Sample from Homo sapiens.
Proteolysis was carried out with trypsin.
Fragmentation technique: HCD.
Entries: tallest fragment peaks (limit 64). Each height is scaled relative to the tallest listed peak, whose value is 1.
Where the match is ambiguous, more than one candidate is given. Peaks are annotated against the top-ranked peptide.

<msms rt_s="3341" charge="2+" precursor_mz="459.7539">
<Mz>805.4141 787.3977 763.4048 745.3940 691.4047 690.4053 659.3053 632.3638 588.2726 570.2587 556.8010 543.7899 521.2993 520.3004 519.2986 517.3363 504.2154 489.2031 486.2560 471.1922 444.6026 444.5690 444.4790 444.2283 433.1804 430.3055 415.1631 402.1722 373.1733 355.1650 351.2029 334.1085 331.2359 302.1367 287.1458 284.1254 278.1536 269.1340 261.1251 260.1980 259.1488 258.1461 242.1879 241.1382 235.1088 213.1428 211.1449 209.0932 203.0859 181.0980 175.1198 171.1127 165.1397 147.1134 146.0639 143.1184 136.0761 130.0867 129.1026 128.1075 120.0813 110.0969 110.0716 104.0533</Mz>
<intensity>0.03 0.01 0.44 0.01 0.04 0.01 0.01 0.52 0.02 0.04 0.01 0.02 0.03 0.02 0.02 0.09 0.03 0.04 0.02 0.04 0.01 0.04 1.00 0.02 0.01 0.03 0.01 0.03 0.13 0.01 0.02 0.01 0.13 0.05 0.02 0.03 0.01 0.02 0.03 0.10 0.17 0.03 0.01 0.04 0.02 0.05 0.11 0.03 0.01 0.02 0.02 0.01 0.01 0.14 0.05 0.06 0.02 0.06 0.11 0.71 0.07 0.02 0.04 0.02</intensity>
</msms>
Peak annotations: 104.0533 (immonium M), 128.1075 (a(1)+), 129.1026 (y(1)-H2O+), 130.0867 (y(1)-NH3+), 143.1184 (internal VA-CO), 147.1134 (y(1)+), 171.1127 (internal VA), 242.1879 (y(2)-H2O+), 258.1461 (internal SVA), 259.1488 (a(2)+), 260.1980 (y(2)+), 269.1340 (b(2)-H2O+), 284.1254 (internal DSV-H2O), 287.1458 (b(2)+), 302.1367 (internal DSV), 331.2359 (y(3)+), 334.1085 (internal MDS), 373.1733 (internal DSVA), 402.1722 (b(3)+), 430.3055 (y(4)+), 433.1804 (internal MDSV), 471.1922 (b(4)-H2O+), 489.2031 (b(4)+), 517.3363 (y(5)+), 570.2587 (b(5)-H2O+), 588.2726 (b(5)+), 632.3638 (y(6)+), 659.3053 (b(6)+), 745.3940 (y(7)-H2O+), 763.4048 (y(7)+)
First choice: [Acetyl]-LMDSVALK [99%]
Formula: C40H71N9O13S | Backbone bonds with an ion: 7 of 7 | Protein match: CXXC motif containing zinc binding protein (CZIB, Q9NWV4) | Protein positions: 48-55 | Species: Homo sapiens